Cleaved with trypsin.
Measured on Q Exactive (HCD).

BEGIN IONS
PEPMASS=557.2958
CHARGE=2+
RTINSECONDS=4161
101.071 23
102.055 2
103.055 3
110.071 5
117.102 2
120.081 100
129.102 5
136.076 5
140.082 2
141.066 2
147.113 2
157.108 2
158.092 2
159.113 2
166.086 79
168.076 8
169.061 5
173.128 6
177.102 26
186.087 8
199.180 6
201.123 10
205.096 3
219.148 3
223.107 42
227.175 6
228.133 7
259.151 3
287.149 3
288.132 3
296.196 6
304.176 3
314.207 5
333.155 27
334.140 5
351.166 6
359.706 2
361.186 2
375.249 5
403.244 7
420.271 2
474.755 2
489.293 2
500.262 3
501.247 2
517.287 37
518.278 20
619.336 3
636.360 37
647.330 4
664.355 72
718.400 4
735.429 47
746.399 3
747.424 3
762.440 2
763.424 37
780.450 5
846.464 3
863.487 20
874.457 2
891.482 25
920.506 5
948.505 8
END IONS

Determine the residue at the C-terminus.
Phenylalanine (F).

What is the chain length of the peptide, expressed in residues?
9 residues.

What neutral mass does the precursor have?
With 1.00728 as the proton mass, (m/z − 1.00728) × 2 = 1112.577 Da.

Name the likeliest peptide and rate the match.
RFVNFVQGF
Chance of being right: 99%

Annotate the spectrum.
Q immonium 101.071 | F immonium 120.081 | int QG-CO 158.092 | y1 166.086 | int QG 186.087 | y2-H2O 205.096 | y2 223.107 | int VQ 228.133 | b2-NH3 287.149 | b2 304.176 | y3-H2O 333.155 | y3-NH3 334.140 | y3 351.166 | int FVN 361.186 | a3 375.249 | b3 403.244 | b8++ 474.755 | a4 489.293 | b4-NH3 500.262 | b4 517.287 | a5 636.360 | b5-NH3 647.330 | b5 664.355 | a6 735.429 | b6-NH3 746.399 | b6 763.424 | a7 863.487 | b7-NH3 874.457 | b7 891.482 | a8 920.506 | b8 948.505

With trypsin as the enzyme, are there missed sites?
Total missed: 1 (after R1).

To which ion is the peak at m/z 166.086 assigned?
That peak, m/z 166.086, is y1: the last residue (F), charge 1+.

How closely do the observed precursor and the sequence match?
The mass error is +0.3 ppm, as the calculated m/z is 557.2956.

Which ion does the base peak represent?
That's F immonium at m/z 120.081, in other words the immonium ion of phenylalanine.